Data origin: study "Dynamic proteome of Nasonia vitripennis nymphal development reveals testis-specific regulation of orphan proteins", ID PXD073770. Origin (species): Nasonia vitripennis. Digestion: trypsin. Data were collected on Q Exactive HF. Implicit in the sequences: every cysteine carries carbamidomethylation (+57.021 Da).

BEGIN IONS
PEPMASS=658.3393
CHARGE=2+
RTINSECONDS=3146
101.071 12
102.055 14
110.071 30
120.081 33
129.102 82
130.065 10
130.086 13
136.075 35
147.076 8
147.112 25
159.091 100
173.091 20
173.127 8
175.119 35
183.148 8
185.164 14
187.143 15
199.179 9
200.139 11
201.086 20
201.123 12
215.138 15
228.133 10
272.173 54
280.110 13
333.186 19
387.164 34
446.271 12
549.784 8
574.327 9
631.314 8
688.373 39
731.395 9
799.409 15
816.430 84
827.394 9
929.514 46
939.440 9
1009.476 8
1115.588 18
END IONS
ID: AEWIQNQLSAR
Estimated probability: 0.99
PTMs: none
Elemental formula: C57H90N18O18
Error: -3.0 ppm
Cleavages seen: 8 of 10
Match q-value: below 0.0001
Peak identities: imm Q (101.071) | imm E (102.055) | imm W (159.091) | a2 (173.091) | internal LS-CO (173.127) | y1 (175.119) | b2 (201.086) | internal LS (201.123) | y3 (333.186) | b3 (387.164) | y4 (446.271) | y9-NH3^2 (549.784) | y5 (574.327) | y6 (688.373) | y7-NH3 (799.409) | y7 (816.430) | y8 (929.514) | y9 (1115.588)